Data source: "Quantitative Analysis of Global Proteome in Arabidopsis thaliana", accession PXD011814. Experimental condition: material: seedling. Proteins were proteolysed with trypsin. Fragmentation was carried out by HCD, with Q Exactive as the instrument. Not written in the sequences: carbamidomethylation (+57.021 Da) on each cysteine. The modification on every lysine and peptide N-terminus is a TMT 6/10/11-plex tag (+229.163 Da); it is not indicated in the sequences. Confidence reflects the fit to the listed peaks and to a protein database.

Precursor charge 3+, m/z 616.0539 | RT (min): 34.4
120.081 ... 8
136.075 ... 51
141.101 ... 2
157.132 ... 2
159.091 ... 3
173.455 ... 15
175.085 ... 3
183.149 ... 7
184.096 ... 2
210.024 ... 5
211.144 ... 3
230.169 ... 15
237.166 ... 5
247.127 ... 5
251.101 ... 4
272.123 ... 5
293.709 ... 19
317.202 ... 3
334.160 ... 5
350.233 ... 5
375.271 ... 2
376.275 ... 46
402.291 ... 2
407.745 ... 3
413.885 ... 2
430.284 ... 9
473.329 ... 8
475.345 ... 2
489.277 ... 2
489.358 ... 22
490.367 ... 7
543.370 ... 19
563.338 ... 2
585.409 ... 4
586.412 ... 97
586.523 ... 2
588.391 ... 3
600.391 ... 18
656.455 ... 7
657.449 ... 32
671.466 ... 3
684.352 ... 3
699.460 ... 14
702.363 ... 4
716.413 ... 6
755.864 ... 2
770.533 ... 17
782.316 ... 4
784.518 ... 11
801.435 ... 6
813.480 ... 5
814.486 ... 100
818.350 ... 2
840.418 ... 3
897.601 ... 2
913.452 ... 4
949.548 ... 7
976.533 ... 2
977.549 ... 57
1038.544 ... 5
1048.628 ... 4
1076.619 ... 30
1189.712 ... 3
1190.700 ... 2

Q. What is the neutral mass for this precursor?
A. From (m/z − 1.00728) × 3 we get 1845.140 Da.

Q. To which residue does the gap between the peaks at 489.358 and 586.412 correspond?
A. The interval measures 97.054 and matches proline (P), residue mass 97.053.

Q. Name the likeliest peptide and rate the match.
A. SLLGVDYVIAPLK
Confidence: confident, 99%

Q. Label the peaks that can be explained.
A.
m/z 136.075: Y immonium
m/z 183.149: PL-CO internal
m/z 211.144: PL internal
m/z 230.169: tag ion
m/z 272.123: GVD internal
m/z 293.709: y3(2+)
m/z 317.202: b1
m/z 376.275: y1
m/z 402.291: a2
m/z 430.284: b2
m/z 489.358: y2
m/z 543.370: b3
m/z 586.412: y3
m/z 600.391: b4
m/z 657.449: y4
m/z 671.466: a5
m/z 699.460: b5
m/z 770.533: y5
m/z 814.486: b6
m/z 949.548: a7
m/z 977.549: b7
m/z 1048.628: a8
m/z 1076.619: b8

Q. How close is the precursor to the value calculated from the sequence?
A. The deviation from the calculated m/z of 616.0533 is +0.9 ppm.

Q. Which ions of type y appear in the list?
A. y1, y2, y3, y4 and y5.

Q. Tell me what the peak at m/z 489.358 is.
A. The peak at m/z 489.358 is assigned to y2, which represents the last 2 residues (LK), charge 1+.